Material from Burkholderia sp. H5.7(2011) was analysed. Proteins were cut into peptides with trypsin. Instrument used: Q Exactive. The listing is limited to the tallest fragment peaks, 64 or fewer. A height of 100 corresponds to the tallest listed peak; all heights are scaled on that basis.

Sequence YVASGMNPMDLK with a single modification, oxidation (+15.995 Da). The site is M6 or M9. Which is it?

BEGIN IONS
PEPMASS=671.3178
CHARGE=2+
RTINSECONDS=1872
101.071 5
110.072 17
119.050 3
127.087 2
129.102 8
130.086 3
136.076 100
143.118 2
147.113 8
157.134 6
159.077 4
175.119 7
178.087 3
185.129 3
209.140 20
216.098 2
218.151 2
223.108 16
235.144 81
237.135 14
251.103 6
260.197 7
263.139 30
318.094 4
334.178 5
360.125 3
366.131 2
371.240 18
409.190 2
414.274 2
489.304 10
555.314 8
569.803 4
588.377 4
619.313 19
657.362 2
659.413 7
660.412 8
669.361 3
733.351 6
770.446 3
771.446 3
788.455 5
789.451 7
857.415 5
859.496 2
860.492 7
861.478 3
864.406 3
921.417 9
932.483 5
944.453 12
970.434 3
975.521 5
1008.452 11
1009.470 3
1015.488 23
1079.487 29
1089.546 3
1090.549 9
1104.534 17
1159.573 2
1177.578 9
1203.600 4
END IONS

The modified residue is M9: YVASGMNPM(ox)DLK. Supporting ion data: y5 at 619.313 and y6 at 733.351. Fit: M9, not M6.

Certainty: 99%
Interpreted peaks:
- 147.11: y1
- 260.20: y2
- 619.31: y5
- 733.35: y6
- 864.41: y7
- 921.42: y8
- 1008.45: y9
- 1079.49: y10
- 263.14: b2
- 334.18: b3
- 129.10: y1-18
- 130.09: y1-17
- 555.31: y5-64
- 669.36: y6-64
- 857.42: y8-64
- 944.45: y9-64
- 1015.49: y10-64
- 235.14: a2
- 159.08: AS internal
- 216.10: ASG internal
- 360.13: PM(ox)D internal
- 136.08: imm Y